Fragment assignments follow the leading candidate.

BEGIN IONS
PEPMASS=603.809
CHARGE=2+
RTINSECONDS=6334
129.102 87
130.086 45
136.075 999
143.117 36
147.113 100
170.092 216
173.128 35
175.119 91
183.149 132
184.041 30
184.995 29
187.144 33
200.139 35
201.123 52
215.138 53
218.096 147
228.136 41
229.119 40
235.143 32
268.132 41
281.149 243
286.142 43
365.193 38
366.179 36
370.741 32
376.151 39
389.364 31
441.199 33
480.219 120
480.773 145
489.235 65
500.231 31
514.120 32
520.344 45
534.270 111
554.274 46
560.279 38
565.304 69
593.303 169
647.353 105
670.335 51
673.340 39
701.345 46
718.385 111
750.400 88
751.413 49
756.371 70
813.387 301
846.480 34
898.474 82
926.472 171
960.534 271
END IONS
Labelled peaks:
281.149 y2 +YV
229.119 b2 +DI
366.179 b3 +H
480.219 b4 +N
593.303 b5 +I
756.371 b6 +Y
813.387 b7 +G
926.472 b8 +L
201.123 a2
898.474 a8
365.193 int(IHN)
136.075 immonium Y
Rank 1: DIHNIYGLYV, near certain, 99%
Mods: none | Intensity explained: 46% | Cleavages seen: 7 of 9 | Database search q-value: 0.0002 | Precursor neutral mass: 1205.603 Da

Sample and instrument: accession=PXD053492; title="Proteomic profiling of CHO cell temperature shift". Biological source: Cricetulus griseus. Sample details: strain: CHO-K1 (monoclonal antibody producing); material: cells; medium: SFM-II; treatment: 37 °C (no shift). The sample was digested using trypsin. Fragmentation: HCD; instrument: Orbitrap Eclipse.